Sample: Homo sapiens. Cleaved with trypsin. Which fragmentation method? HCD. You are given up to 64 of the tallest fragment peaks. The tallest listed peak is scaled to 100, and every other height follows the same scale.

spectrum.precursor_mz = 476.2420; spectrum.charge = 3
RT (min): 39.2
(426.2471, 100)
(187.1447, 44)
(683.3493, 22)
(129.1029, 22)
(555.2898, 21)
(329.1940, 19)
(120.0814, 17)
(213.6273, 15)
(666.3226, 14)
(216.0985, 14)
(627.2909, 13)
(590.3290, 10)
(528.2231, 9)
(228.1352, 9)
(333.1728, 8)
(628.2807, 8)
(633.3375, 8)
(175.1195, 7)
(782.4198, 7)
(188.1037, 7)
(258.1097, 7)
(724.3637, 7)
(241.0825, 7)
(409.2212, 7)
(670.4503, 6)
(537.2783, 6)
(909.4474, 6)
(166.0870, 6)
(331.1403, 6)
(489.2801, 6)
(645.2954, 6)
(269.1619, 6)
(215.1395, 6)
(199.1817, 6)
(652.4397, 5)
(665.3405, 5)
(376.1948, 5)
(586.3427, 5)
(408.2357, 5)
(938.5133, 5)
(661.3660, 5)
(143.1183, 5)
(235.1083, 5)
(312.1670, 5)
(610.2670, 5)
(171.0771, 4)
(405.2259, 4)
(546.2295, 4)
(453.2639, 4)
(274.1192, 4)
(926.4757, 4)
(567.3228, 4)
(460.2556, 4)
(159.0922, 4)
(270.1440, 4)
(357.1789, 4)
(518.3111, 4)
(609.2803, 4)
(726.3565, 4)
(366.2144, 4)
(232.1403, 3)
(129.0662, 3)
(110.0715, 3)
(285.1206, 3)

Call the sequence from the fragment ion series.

The precursor m/z of 476.2420 at charge 3+ translates to a neutral mass of 1425.704 Da.

y ladder from the C-terminus, baseline water + proton = 19.018:
y1 175.1195: +156.1017 = R
y2 232.1403: +57.0208 = G
y3 329.1940: +97.0537 = P
y4 426.2471: +97.0531 = P
y5 555.2898: +129.0427 = E
y6 683.3493: +128.0595 = Q
y7 782.4198: +99.0705 = V
y? 938.5133: +156.0935 = tentatively R, or G + V, order unknown
From the last y ion to the intact peptide (MH+): 488.20 = a gap of unknown composition

b ions in order from the N-terminus, measured from a proton (1.007):
b2 216.0985: +215.0912 = tentatively N + T, or Q + S, order unknown
b? 546.2295: +330.1310 = a gap of unknown composition
b? 645.2954: +99.0659 = V

From b 216.0985, y 938.5133 and the neutral mass: 273.11 = tentatively C(+57.02) + L/I, or S + W, order unknown
From b 546.2295, y 938.5133 and the neutral mass: 57.02 = G

The steps fix {215.0912}{273.11}GVVQEPPGR, where a mass stands for residues that they leave open.

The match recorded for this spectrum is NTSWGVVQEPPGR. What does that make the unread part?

- NT: calculated 215.091, observed 215.0912
- SW: calculated 273.111, observed 273.11
Whole peptide: calculated 1425.700 Da, measured 1425.704.

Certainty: near certain, 99%
Fragment annotation: immonium W 159.0922, y1 175.1195, a2 188.1037, y4 2+ 213.6273, b2 216.0985, int. VQ 228.1352, y2 232.1403, int. QE 258.1097, int. SW 274.1192, b3-H2O 285.1206, y3-NH3 312.1670, y3 329.1940, int. SWG 331.1403, y6-H2O 2+ 333.1728, int. VQE 357.1789, y4-H2O 408.2357, y4-NH3 409.2212, y4 426.2471, b5-H2O 528.2231, y5-H2O 537.2783, b5 546.2295, y5 555.2898, b6-H2O 627.2909, b6-NH3 628.2807, b6 645.2954, y6-H2O 665.3405, y6-NH3 666.3226, y6 683.3493, b7-H2O 726.3565, y7 782.4198, y9 938.5133